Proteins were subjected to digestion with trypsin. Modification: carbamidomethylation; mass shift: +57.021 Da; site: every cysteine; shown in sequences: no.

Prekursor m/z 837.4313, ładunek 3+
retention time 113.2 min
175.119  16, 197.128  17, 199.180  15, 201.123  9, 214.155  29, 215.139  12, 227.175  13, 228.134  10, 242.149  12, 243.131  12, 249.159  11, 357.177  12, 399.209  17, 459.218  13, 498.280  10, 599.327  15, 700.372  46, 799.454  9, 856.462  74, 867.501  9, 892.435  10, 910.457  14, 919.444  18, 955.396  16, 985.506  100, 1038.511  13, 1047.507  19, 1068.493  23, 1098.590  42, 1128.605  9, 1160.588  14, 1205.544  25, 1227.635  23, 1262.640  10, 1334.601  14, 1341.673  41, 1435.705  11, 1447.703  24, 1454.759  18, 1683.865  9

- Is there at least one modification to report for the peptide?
  No, none.

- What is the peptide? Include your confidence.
  QIIENTQTQLNEIEGVTTVHSR
Match confidence: very high

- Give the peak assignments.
  985.506 y9 | 856.462 y8 | 700.372 y6 | 1098.590 y10 | 1341.673 y12 | 214.155 a2 | 1227.635 y11 | 1454.759 y13 | 399.209 y3 | 175.119 y1 | 599.327 y5 | 199.180 internal II-CO | 910.457 b8-H2O | 459.218 internal TQTQ | 227.175 internal II | 1038.511 b9-H2O | 243.131 internal IE | 242.149 b2 | 215.139 internal IE-CO | 357.177 internal IEN | 498.280 y4 | 228.134 internal LN | 201.123 internal VT | 1683.865 y15

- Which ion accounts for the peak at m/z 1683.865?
  That peak, m/z 1683.865, is y15: the last 15 residues (TQLNEIEGVTTVHSR), charge 1+.

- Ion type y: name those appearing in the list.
  y1, y3, y4, y5, y6, y8, y9, y10, y11, y12, y13 and y15.